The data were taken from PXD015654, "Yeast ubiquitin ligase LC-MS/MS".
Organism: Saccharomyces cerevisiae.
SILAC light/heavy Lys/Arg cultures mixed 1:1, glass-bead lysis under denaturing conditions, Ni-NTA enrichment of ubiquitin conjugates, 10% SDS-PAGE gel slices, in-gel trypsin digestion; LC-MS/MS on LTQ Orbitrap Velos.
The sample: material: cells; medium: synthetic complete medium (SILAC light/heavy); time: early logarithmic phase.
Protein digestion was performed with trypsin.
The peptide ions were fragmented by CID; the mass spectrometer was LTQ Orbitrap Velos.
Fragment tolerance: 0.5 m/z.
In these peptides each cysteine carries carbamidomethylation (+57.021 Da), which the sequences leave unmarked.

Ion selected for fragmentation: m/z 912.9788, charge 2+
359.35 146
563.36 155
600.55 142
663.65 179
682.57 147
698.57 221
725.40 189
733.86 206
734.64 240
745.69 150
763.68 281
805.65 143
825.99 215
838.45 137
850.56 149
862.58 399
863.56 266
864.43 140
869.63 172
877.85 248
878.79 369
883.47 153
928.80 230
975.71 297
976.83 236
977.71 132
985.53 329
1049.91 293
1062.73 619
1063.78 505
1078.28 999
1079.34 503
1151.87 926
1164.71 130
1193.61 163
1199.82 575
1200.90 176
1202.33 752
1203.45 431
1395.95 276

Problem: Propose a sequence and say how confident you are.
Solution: WGDAPVHSIGAALFLDR [0.90]

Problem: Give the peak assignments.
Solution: y5 663.65, y6 734.64, y7 805.65, y8 862.58, y9 975.71, y10 1062.73, y11 1199.82, y11(2+) 600.55, y13 1395.95, y13(2+) 698.57, b3 359.35, b7 763.68, b8 850.56, y8 isotope 863.56, y9 isotope 976.83, y10 isotope 1063.78, y11 isotope 1200.90